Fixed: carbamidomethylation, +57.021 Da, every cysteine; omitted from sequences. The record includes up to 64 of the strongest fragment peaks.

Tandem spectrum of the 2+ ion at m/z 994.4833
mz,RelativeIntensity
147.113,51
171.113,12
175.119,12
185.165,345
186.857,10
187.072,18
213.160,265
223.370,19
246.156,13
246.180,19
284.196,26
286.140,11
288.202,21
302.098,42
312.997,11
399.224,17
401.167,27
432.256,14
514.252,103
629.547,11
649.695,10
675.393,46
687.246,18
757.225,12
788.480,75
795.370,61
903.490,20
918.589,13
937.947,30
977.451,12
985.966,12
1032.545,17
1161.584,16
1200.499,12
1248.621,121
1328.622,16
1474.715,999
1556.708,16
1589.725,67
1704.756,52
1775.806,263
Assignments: 147.113 is y1 +K; 246.180 is y2 +V; 432.256 is y3 +W; 675.393 is y5 +SR; 788.480 is y6 +I; 903.490 is y7 +D; 1032.545 is y8 +E; 1161.584 is y9 +E; 1248.621 is y10 +S; 1474.715 is y12 +PE; 1589.725 is y13 +D; 795.370 is y13²⁺; 1704.756 is y14 +D; 1775.806 is y15 +A; 937.947 is y16²⁺ +V; 213.160 is b2 +IV; 284.196 is b3 +A; 399.224 is b4 +D; 514.252 is b5 +D; 1200.499 is b11; 1556.708 is b14 +ISR; 185.165 is a2; 985.966 is p-NH3²⁺; 171.113 is VA internal; 187.072 is AD internal; 286.140 is VAD internal; 302.098 is ADD internal; 401.167 is VADD internal; 687.246 is PESEED internal
Putative peptide: IVADDPESEEDISRWVK, probability 0.99
PTMs: none; Chemical formula: C86H134N22O32; Calculated mass: 1986.9535 Da; Mass error: -0.7 ppm; Share of listed intensity explained: 94%; Cleavages seen: 14 of 16; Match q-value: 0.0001; Protein: Putative SirA family protein (NVIE_008180, A0A060HIA9); Location: 44-60; Organism: Nitrososphaera viennensis; Observed mass: 1986.952 Da; Order taken from the database: P6-E7, S13-R14

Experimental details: Species: Nitrososphaera viennensis EN76. Sample details: strain: EN76; material: cells; treatment: copper limitation (TETA chelator); time: 13 days; extract: TRIzol protein extract. The enzyme used for digestion was trypsin. MS instrument: Q Exactive Plus. Note that fragments of known charge are reported as if singly charged.